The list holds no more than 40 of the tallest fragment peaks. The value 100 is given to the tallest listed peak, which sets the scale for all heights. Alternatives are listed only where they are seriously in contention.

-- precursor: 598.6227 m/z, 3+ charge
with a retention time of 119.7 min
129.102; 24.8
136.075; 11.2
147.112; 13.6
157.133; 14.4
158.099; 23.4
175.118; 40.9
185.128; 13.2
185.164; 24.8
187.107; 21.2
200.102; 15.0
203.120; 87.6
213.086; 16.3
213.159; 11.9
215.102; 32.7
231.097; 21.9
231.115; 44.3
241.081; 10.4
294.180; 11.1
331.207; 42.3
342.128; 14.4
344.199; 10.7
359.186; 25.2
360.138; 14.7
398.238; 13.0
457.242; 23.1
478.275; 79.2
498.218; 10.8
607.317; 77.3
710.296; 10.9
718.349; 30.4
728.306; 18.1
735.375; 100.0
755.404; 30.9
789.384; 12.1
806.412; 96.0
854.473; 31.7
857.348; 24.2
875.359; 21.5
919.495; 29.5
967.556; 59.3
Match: VDATEETELAQEFGVR (0.99)
Modifications: none | Calculated monoisotopic mass: 1792.8479 Da | Bond coverage: 8 of 15 | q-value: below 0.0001 | From protein: Protein disulfide-isomerase (P4HB, A0A671TNP4) | Position in protein: 80-95 | Order not shown by the fragments: V1-D2, A3-E8, G14-V15
Peaks accounted for:
| m/z | ion |
|---|---|
| 735.375 | y6 |
| 806.412 | y7 |
| 478.275 | y4 |
| 607.317 | y5 |
| 331.207 | y3 |
| 175.118 | y1 |
| 215.102 | b2 |
| 718.349 | y6-NH3 |
| 919.495 | y8 |
| 359.186 | y6-H2O++ |
| 857.348 | b8-H2O |
| 231.097 | TE internal |
| 875.359 | b8 |
| 187.107 | a2 |
| 728.306 | b7-H2O |
| 213.086 | TE-H2O internal |
| 200.102 | AQ internal |
| 360.138 | TEE internal |
| 157.133 | LA-CO internal |
| 342.128 | TEE-H2O internal |
| 185.128 | LA internal |
| 789.384 | y7-NH3 |
| 498.218 | b5-H2O |

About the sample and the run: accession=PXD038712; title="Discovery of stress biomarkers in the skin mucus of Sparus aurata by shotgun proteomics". Sample species: Sparus aurata. Sample details: material: skin mucus; treatment: hypoxia. For digestion, trypsin was used. The instrument was Q Exactive.